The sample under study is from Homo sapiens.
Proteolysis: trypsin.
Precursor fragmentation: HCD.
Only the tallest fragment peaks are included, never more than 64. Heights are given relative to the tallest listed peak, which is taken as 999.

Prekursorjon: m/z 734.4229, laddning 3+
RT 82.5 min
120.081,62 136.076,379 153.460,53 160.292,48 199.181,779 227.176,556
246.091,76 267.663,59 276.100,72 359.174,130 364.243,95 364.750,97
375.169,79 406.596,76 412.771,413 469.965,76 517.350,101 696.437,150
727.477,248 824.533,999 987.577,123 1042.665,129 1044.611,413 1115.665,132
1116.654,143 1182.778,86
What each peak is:
| m/z | ion |
|---|---|
| 517.35 | y4+ |
| 727.48 | y6+ +PI |
| 364.24 | y6++ |
| 824.53 | y7+ +P |
| 412.77 | y7++ |
| 1044.61 | y9+ +GY |
| 1115.67 | y10+ +A |
| 227.18 | b2+ +LL |
| 199.18 | a2+ |
| 246.09 | int. MN |
| 276.10 | int. M[Oxidation]Q |
| 359.17 | int. LMN |
| 136.08 | Y immonium |
What it could be:
1. LLMNLILM[Oxidation]QAGYPPITIRK: 0.60
2. LLM[Oxidation]NLILMQAGYPPITIRK: 0.25
Source protein: Protein adenylyltransferase FICD (FICD, Q9BVA6) | Precursor neutral mass: 2200.247 Da